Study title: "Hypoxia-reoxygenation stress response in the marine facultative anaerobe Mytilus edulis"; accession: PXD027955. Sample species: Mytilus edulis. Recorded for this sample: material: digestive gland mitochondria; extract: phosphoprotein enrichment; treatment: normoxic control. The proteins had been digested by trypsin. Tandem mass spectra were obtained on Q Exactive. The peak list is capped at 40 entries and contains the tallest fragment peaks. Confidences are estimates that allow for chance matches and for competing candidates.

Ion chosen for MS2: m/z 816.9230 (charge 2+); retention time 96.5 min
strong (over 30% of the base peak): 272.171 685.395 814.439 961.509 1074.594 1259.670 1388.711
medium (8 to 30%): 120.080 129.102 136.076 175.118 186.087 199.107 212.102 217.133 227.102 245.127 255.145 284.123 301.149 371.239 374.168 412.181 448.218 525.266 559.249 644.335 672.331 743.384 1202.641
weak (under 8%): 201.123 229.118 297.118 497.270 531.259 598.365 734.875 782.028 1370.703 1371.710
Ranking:
1) FPEGQIFESQVVPR - 99%
Molecular formula: C75H113N19O22
Theoretical neutral mass: 1631.8308 Da
Error: +0.4 ppm
Share of listed intensity explained: 89%
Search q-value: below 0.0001
Protein match: Ig-like domain-containing protein (MEDL_46738, A0A8S3TW36)
Location: 328-341
Measured neutral mass: 1631.831 Da
Peak labels: 961.509 y8; 1259.670 y11; 1074.594 y9; 1388.711 y12; 814.439 y7; 685.395 y6; 272.171 y2; 412.181 int. PEGQ; 120.080 Imm-F; 227.102 int. PE; 743.384 y13++; 217.133 a2; 644.335 a6; 284.123 int. PEG; 1202.641 y10; 245.127 b2; 199.107 int. PE-CO; 559.249 b5; 371.239 y3; 255.145 y2-NH3; 374.168 b3; 525.266 int. PEGQI; 175.118 y1; 672.331 b6; 186.087 int. GQ; 1371.710 y12-H2O isotope; 734.875 y13-NH3++; 598.365 y5; 1370.703 y12-H2O